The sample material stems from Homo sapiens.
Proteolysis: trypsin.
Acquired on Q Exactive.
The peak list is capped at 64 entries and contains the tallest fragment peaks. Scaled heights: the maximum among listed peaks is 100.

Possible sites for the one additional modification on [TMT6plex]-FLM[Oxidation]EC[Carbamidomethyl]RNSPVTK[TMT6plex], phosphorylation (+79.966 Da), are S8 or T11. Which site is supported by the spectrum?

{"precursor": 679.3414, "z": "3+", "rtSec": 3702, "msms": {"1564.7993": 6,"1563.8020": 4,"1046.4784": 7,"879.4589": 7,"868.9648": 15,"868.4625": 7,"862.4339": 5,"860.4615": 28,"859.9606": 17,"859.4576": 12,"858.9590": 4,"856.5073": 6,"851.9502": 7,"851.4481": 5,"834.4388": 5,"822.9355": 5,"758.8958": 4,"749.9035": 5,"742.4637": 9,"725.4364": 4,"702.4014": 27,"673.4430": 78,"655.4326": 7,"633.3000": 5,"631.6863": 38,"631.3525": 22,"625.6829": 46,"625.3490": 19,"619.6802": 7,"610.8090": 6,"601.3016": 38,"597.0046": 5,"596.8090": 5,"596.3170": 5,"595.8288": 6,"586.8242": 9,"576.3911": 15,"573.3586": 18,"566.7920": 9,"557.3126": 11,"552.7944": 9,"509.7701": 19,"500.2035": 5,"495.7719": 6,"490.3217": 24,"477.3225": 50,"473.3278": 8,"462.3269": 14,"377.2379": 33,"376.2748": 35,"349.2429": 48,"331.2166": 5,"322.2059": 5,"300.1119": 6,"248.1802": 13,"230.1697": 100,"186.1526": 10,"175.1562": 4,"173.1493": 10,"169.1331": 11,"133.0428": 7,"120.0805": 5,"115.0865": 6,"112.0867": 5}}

The modification resides on S8; written in full, [TMT6plex]-FLM[Oxidation]EC[Carbamidomethyl]RNS[Phospho]PVTK[TMT6plex]. S8 fits y2 at 477.3225, y3 at 576.3911 and y4 at 673.4430; the alternative, T11, fails to.

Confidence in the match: 0.99
Marked peaks:
ion	m/z
whole tag	230.1697
y4	673.4430
y2	477.3225
a1	349.2429
y1	376.2748
b1	377.2379
b4-64	702.4014
b2	490.3217
b3-64	573.3586
y3	576.3911
a2	462.3269
y5-98	742.4637
y8-98^2	586.8242
y4-18	655.4326
imm C(cam)	133.0428
y6-98	856.5073
imm R-17	112.0867
b8-98^2	633.3000
b5-64	862.4339
imm F	120.0805